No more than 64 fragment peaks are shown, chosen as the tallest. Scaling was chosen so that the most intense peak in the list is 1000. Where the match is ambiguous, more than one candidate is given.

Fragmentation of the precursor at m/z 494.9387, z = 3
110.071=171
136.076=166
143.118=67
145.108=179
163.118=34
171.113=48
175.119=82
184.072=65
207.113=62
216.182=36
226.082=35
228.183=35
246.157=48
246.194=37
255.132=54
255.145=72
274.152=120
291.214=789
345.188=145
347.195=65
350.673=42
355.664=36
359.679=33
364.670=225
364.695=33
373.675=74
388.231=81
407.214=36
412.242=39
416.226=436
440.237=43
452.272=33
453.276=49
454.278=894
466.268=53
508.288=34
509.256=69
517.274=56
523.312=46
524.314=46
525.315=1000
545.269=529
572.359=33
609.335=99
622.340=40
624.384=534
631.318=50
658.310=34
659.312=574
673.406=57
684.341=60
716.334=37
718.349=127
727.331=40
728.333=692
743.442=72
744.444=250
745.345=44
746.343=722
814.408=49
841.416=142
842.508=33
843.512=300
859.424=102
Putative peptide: [iTRAQ4plex]-EAAENSLVAYK[iTRAQ4plex] (prob. 0.99)
Modified residues: an iTRAQ 4-plex tag on the N-terminus and an iTRAQ 4-plex tag on K11; Formula: C60[13C]6H107N15[15N]2O21; Calculated monoisotopic mass: 1481.7969 Da; Explained intensity: 73%; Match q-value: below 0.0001; From protein: 14-3-3 protein epsilon (Ywhae, P62259); Protein positions: 143-153; Species: Mus musculus; Stretches of unproven order: none
Identified fragments:
136.076: imm(Y)
143.118: internal VA-CO
145.108: tag ion
171.113: internal VA
246.157: a1
274.152: b1
291.214: y1
345.188: b2
388.231: a3
416.226: b3
454.278: y2
508.288: y3-NH3
517.274: a4
525.315: y3
545.269: b4
624.384: y4
631.318: a5
659.312: b5
718.349: a6
728.333: b6-H2O
746.343: b6
841.416: b7-H2O
859.424: b7

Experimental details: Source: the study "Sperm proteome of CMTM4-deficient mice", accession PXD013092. The biological material was derived from Mus musculus. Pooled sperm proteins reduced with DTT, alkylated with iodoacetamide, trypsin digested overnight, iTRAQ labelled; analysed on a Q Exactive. Recorded for this sample: material: sperm; itraq mix: Cmtm4 knockout and wild type. Cleavage enzyme: trypsin. Data were collected on Q Exactive.